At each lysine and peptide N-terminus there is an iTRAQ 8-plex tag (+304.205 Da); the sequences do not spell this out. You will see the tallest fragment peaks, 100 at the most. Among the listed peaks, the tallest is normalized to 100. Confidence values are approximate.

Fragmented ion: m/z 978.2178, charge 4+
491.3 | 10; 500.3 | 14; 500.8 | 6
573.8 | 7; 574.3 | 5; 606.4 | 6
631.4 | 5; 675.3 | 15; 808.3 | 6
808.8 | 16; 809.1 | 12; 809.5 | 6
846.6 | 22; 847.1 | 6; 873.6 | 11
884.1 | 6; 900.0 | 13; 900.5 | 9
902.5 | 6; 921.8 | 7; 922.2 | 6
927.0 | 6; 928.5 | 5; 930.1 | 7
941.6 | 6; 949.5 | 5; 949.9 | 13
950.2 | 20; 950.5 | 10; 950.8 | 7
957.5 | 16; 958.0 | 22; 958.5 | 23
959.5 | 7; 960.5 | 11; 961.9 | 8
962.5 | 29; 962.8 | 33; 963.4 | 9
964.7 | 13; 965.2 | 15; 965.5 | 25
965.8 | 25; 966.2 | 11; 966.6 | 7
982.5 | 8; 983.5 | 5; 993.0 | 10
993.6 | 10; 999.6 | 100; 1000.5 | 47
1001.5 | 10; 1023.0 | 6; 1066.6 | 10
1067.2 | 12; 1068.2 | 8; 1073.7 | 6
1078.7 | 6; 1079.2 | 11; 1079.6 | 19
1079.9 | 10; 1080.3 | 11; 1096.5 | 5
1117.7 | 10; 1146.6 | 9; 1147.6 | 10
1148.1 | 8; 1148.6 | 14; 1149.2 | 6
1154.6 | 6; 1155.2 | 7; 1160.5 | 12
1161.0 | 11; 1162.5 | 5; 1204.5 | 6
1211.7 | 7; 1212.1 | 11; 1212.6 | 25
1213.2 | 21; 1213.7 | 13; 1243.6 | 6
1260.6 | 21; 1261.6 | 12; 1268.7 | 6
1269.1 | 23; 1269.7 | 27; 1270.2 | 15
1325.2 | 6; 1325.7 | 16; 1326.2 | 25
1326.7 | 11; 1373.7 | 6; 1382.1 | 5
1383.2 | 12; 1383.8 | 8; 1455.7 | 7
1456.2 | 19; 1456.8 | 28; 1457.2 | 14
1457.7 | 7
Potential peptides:
#1 ADN[Deamidated]NFNKEQQN[Deamidated]AFYEILNM[Oxidation]PNLNEEQR, probability 0.15
#2 ADN[Deamidated]NFN[Deamidated]KEQQNAFYEILNM[Oxidation]PNLNEEQR, probability 0.15
#3 ADN[Deamidated]NFNKEQQ[Deamidated]NAFYEILNM[Oxidation]PNLNEEQR, probability 0.10
#4 ADN[Deamidated]NFNKEQ[Deamidated]QNAFYEILNM[Oxidation]PNLNEEQR, probability 0.10
What each peak is (first sequence):
491.3: b2
500.3: y8^2
573.8: y9^2
606.4: b3
675.3: y5
808.8: y13^2
900.0: b10^2
902.5: y7
957.5: b11^2
982.5: y8-NH3
983.5: y8-NH3 iso1
993.0: b12^2
999.6: y8
1000.5: y8 iso1
1066.6: b13^2
1146.6: y9
1148.1: b14^2
1212.6: b15^2
1243.6: y10-NH3
1260.6: y10
1261.6: y10 iso1
1269.1: b16^2
1325.7: b17^2
1373.7: y11
1456.2: b19^2 or y21-H2O^2

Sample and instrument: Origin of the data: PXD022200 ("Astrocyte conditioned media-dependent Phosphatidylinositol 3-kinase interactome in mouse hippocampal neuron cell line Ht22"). The sample comes from Mus musculus. Recorded for this sample: strain: Ht22; material: cells; extract: PI3K p85 immunoprecipitate; mixed channels: astrocyte conditioned media x3, cell-free media x3, blocking-peptide negative control. Peptides were produced with trypsin as the protease. Tandem mass spectra were obtained on Orbitrap Fusion by means of CID fragmentation. Fragment m/z values are accurate only to about 0.5.